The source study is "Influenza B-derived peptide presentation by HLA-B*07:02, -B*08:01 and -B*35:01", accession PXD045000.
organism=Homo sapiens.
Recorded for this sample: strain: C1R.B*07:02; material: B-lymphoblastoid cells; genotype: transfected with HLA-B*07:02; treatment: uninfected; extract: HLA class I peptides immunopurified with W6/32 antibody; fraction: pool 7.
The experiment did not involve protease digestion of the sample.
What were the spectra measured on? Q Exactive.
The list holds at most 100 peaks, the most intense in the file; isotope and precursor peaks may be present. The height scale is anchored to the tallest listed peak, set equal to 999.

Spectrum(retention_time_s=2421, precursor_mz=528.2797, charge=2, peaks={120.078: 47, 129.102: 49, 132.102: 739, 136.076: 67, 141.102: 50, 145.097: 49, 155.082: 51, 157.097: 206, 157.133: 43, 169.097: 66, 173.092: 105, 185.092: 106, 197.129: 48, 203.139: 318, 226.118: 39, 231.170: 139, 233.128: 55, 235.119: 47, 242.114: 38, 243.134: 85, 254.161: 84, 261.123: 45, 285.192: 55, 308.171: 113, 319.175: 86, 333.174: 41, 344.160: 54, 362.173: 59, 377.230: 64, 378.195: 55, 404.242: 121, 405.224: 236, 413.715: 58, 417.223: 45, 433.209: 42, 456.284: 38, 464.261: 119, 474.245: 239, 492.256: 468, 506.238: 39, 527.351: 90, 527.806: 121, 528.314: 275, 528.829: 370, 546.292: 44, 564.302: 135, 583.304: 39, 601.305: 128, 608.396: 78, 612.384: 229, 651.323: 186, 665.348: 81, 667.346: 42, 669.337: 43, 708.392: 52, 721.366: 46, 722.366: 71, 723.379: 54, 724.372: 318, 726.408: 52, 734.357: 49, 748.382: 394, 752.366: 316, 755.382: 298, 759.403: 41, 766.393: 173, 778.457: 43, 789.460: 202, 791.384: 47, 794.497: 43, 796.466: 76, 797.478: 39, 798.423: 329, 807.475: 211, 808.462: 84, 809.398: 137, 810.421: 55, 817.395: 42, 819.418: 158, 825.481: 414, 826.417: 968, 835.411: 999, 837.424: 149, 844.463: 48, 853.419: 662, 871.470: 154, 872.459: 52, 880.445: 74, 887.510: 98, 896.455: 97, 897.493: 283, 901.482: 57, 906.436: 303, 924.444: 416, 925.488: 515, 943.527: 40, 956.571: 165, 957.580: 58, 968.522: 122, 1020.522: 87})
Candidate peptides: {"SPGLHPYTAL": 0.99}
Formula: C49H74N12O14
Calculated monoisotopic mass: 1054.5447 Da
Mass error: +0.1 ppm
Matched intensity: 36%
Bonds covered: 7 of 9
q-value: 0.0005
Source protein: Zinc finger SWIM domain-containing protein 8 (ZSWIM8, A7E2V4)
Position in protein: 1502-1511
Protein's organism: Homo sapiens
Observed mass: 1054.545 Da
Residues whose order the peaks leave open: L4-H5, P6-Y7
Annotated peaks: 132.102 (y1), 203.139 (y2), 564.302 (y5), 871.470 (y8), 968.522 (y9), 185.092 (b2), 242.114 (b3), 492.256 (b5), 752.366 (b7), 853.419 (b8), 546.292 (y5-H2O), 474.245 (b5-H2O), 734.357 (b7-H2O), 835.411 (b8-H2O), 157.097 (a2), 464.261 (a5), 724.372 (a7), 308.171 (internal GLH), 344.160 (internal PYT-H2O), 362.173 (internal PYT), 405.224 (internal PGLH), 433.209 (internal PYTA), 136.076 (immonium Y)